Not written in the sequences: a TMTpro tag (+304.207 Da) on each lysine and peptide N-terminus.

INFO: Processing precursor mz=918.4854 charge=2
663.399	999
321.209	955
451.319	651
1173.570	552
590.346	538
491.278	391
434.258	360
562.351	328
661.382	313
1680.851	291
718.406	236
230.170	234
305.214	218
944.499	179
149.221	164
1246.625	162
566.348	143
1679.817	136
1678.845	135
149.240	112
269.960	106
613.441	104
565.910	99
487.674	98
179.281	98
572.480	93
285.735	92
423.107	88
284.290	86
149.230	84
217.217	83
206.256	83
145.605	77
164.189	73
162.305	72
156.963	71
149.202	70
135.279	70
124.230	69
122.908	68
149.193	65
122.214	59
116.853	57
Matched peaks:
y1 451.319
y2 566.348
y3 663.399
y10 1246.625
b1 434.258
b2 491.278
b3 590.346
b4 661.382
b5 718.406
b7 944.499
b10 1173.570
a3 562.351
whole tag 305.214
Candidates, best first:
1. EGVAGPEGGDPDK (high)
Molecular formula: C66[13C]14H128N16[15N]4O28; Error: +0.2 ppm; Cleavages seen: 9 of 12; Protein: Uncharacterized protein C4orf54 homolog (E0CYV9); Taxon: Mus musculus

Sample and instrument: Origin (species): Mus musculus. Experimental condition: strain: C57BL/6J; genotype: wild type; mixed in run: ages 6, 15, 24 and 30 months. The proteins were cleaved with trypsin. Instrument for these spectra: Orbitrap Fusion Lumos.